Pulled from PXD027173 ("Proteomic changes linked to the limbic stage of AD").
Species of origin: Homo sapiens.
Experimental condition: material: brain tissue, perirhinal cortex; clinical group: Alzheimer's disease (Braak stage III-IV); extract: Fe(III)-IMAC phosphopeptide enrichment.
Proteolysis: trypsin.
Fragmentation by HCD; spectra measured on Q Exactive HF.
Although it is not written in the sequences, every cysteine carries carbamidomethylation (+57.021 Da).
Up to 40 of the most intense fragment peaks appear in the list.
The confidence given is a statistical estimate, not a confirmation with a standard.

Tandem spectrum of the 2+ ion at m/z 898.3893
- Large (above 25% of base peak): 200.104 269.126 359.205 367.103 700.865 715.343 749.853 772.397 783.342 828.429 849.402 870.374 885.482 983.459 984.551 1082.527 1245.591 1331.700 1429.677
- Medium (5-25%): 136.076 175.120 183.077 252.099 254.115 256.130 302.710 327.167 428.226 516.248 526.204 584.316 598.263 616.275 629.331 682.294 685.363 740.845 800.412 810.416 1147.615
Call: AQS[Phospho]PSYVISTGVS[Phospho]PSR - 0.98
Modifications: phosphorylation on S3 and phosphorylation on S13
Chemical formula: C70H116N20O31P2
Monoisotopic mass: 1794.7591 Da
Bond coverage: 11 of 15
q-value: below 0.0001
Protein's organism: Homo sapiens
Interpreted peaks:
m/z 749.853: y14-H3PO4++
m/z 983.459: y9
m/z 870.374: y8
m/z 1082.527: y10
m/z 772.397: y8-H3PO4
m/z 359.205: y3
m/z 1429.677: y13
m/z 715.343: y13++
m/z 885.482: y9-H3PO4
m/z 367.103: b3
m/z 1331.700: y13-H3PO4
m/z 984.551: y10-H3PO4
m/z 269.126: b3-H3PO4
m/z 849.402: parent-H3PO4++
m/z 200.104: b2
m/z 783.342: y7
m/z 1245.591: y11
m/z 828.429: b8-H3PO4
m/z 584.316: y6-H3PO4
m/z 682.294: y6
m/z 1147.615: y11-H3PO4
m/z 616.275: b6-H3PO4
m/z 526.204: y4
m/z 136.076: imm Y
m/z 428.226: y4-H3PO4
m/z 685.363: y7-H3PO4
m/z 183.077: b2-NH3
m/z 175.120: y1